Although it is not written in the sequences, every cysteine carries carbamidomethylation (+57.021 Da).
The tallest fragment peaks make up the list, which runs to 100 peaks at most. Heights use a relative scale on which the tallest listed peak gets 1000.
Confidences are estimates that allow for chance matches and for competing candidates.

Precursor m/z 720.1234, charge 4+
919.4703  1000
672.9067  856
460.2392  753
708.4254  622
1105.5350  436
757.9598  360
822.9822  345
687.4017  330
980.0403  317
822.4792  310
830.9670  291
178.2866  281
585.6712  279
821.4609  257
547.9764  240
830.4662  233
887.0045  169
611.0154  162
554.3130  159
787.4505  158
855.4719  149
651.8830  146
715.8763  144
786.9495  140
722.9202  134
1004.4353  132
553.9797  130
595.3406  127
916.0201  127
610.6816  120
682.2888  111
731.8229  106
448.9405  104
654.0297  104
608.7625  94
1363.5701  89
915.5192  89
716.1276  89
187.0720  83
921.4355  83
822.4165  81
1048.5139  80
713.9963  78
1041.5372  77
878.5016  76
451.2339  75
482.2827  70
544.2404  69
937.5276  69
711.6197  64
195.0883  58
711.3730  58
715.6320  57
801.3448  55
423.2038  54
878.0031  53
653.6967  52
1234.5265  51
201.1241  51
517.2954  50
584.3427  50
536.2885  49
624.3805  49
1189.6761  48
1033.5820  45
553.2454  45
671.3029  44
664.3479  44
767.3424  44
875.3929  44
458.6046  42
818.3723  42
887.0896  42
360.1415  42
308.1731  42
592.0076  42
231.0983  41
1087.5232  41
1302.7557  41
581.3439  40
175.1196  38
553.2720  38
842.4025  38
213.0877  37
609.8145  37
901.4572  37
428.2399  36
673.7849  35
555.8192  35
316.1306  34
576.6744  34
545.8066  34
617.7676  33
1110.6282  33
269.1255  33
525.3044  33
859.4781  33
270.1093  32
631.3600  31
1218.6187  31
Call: QLAEDNFGETEEVAPPTLRPVPPVSGK
Estimated confidence: 0.90
Formula: C127H201N33O43
Calculated mass: 2876.4556 Da
Error: +3.1 ppm
Bond coverage: 12 of 26
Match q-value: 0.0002
Taxon: Escherichia coli
Assigned peaks:
mz,ion
672.9067,y13++
708.4254,y14++
757.9598,y15++
822.9822,y16++ 13C
822.4792,y16++
887.0045,y17++
1004.4353,b9+
448.9405,y13+++
1363.5701,b12+
878.5016,y17-H2O++ 13C
937.5276,y18++
801.3448,b7-NH3+
878.0031,y17-H2O++
1234.5265,b11+
584.3427,y6+
624.3805,y12++
671.3029,b6+
875.3929,b8+
818.3723,b7+
360.1415,int. ETE
1218.6187,y23++
Probably mixed in: GHIINKGEAIGVIAAQSIGEPGTQLTM(+15.99)R, charge 4, m/z 720.14; its peaks: y1+ 175.1196, b2+ 195.0883, b3+ 308.1731, y3+ 423.2038, y4+ 536.2885, y5+ 664.3479, y7+ 822.4165, y8+ 919.4703, b10+ 1033.5820, y9+ 1048.5139, y10+ 1105.5350, b12+ 1189.6761, b13+ 1302.7557

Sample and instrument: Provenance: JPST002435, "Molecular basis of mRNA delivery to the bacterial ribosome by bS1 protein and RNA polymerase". Organism(s): Escherichia coli. Experimental condition: fraction: peptide SEC fraction 7. Digestion: trypsin. Peptides were fragmented with HCD and the spectra were recorded on Orbitrap Fusion Lumos.